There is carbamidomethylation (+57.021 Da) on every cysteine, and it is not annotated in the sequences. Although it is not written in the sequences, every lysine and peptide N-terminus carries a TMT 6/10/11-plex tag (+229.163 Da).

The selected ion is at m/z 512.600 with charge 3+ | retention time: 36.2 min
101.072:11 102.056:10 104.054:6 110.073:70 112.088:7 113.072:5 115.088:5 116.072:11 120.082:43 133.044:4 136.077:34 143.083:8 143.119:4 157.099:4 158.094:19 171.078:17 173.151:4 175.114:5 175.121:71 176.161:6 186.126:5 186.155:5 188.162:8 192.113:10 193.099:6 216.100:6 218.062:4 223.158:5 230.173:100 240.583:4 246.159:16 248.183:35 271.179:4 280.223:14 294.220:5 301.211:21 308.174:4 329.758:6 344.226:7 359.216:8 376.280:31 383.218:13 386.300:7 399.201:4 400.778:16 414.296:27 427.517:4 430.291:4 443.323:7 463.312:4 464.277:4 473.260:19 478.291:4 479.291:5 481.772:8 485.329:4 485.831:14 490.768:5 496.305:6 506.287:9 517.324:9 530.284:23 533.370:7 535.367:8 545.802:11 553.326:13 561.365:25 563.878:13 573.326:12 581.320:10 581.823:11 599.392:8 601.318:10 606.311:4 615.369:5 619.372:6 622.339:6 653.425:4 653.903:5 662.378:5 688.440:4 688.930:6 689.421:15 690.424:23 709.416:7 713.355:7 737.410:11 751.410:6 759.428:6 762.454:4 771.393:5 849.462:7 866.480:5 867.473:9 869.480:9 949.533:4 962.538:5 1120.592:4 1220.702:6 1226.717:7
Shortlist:
1) AIFM[Oxidation]DCGIHAR, 0.99
Modified residues: oxidation on M4
Formula: C63[13C]4H107N18[15N]O18S2
Calculated mass: 1534.7587 Da
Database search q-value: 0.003
Protein: Mast cell carboxypeptidase A (Cpa3, P15089)
Residues: 168-178
Order taken from the database: M4-D5
Fragment assignments:
- imm M, 104.05
- imm H, 110.07
- imm R-17, 112.09
- imm F, 120.08
- imm C(cam), 133.04
- y1-17, 158.09
- y1, 175.12
- y3^2, 192.11
- whole tag, 230.17
- y2, 246.16
- b1, 301.21
- int. GIH, 308.17
- y3, 383.22
- a2, 386.30
- b2, 414.30
- y4-18, 478.29
- y4, 496.31
- a3, 533.37
- y5, 553.33
- b3, 561.37
- y6, 713.36
- b5-64, 759.43

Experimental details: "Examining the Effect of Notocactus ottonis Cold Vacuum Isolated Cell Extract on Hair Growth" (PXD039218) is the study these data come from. Skin proteins extracted, FASP trypsin digestion, TMT 10-plex labelling, basic pH reversed-phase stage-tip fractionation into 12 fractions, LC-MS/MS on Q Exactive. Conditions of this sample: organism: Mus musculus; material: skin; treatment: vehicle (propylene glycol, ethanol, water); time: 1 week; fraction: 4. Digestion: trypsin. Note that the data were acquired on Q Exactive with HCD fragmentation.